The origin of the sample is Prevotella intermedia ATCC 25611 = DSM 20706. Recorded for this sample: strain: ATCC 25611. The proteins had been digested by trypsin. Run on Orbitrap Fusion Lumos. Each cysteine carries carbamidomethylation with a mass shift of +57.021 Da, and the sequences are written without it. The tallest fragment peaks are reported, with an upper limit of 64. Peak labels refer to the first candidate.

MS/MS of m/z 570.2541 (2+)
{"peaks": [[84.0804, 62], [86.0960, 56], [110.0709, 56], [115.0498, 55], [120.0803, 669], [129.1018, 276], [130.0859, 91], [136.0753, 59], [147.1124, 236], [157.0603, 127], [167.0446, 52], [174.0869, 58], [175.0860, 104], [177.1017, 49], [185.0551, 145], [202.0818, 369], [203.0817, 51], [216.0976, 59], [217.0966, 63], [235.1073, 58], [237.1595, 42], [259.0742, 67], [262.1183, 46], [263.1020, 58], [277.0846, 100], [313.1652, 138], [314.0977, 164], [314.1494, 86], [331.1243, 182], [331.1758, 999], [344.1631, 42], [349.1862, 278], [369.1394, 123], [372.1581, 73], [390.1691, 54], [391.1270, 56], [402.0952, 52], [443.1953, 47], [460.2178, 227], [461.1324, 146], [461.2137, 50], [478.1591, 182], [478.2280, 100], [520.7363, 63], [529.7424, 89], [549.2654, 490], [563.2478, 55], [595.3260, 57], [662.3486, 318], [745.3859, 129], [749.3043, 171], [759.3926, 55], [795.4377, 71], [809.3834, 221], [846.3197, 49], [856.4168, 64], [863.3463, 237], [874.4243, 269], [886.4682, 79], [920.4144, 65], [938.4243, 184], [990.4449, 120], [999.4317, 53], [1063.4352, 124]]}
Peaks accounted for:
ion	m/z
immonium K-17	84.0804
immonium L/I	86.0960
y1-18	129.1018
y1-17	130.0859
y1	147.1124
a2	174.0869
b2-17	185.0551
b2	202.0818
b3-17	314.0977
b3	331.1243
y2-18	331.1758
y2	349.1862
int(EM[Oxidation]I-18)	372.1581
int(EM[Oxidation]I)	390.1691
int(NEM[Oxidation])	391.1270
y3-18	460.2178
b4-17	461.1324
b4	478.1591
y3	478.2280
y4	549.2654
y5	662.3486
y6-64	745.3859
y6	809.3834
y7-64	874.4243
y7-18	920.4144
y7	938.4243
Top candidate: SNEM[Oxidation]IAEW[Oxidation]K (confidence 0.90)
Mods: oxidation on M4 and oxidation on W8
Chemical formula: C48H74N12O18S
Theoretical neutral mass: 1138.4965 Da
Precursor error: -2.5 ppm
Cleavages seen: 7 of 8
Measured neutral mass: 1138.494 Da